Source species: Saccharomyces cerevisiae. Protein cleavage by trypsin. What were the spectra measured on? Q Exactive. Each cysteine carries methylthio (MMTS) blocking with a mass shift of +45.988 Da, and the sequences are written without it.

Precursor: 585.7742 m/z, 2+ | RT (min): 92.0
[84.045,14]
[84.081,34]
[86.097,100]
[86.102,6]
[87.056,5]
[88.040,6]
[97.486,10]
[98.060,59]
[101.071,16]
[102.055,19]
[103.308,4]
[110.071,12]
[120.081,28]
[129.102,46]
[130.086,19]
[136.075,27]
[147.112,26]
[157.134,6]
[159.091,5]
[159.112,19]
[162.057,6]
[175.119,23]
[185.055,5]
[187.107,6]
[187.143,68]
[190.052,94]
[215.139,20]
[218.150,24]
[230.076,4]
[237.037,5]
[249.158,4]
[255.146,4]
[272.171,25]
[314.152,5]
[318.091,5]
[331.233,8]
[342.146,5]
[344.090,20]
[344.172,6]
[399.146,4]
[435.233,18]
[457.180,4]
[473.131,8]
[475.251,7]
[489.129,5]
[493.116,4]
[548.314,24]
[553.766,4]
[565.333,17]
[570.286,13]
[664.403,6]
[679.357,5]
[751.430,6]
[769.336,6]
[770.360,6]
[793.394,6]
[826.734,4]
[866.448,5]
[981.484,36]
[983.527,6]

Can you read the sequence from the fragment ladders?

A neutral mass of 1169.534 Da follows from the precursor at m/z 585.7742 with charge 2+.

y ladder, starting at 19.018 for water plus a proton, read from the C-terminus:
y1 147.112: +128.094 = K
y2 218.150: +71.038 = A
y3 331.233: +113.083 = L/I
y5 565.333: +234.100 = a gap that fits A + Y, or F + S, or H + P (order open)
y6 664.403: +99.070 = V
y7 751.430: +87.027 = S
y8 866.448: +115.018 = D
y9 981.484: +115.036 = D
Mass difference, last y ion to MH+: 189.06 = M(+15.99) with the terminal +42.01

Combined: [+42.0106]-M[+15.9949]DDSV{234.100}LAK. These steps give only the mass of each gap. Leu and Ile weigh the same, so both are written L.

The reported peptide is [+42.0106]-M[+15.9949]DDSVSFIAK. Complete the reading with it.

The gap of 234.100 is SF, calculated 234.100.
Peptide mass: 1169.527 Da (calculated).

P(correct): 90%
Peak annotations:
m/z 147.11: y1 +K
m/z 218.15: y2 +A
m/z 331.23: y3 +I
m/z 565.33: y5 +SF
m/z 664.40: y6 +V
m/z 751.43: y7 +S
m/z 866.45: y8 +D
m/z 981.48: y9 +D
m/z 190.05: b1 +[+42.0106]-M[+15.9949]
m/z 129.10: y1-H2O
m/z 130.09: y1-NH3
m/z 489.13: b4-H2O
m/z 162.06: a1
m/z 553.77: precursor-CH4SO++
m/z 159.11: int SV-CO
m/z 187.11: int SV
m/z 318.09: int DDS
m/z 84.08: K-NH3 immonium
m/z 86.10: L/I immonium
m/z 88.04: D immonium
m/z 120.08: F immonium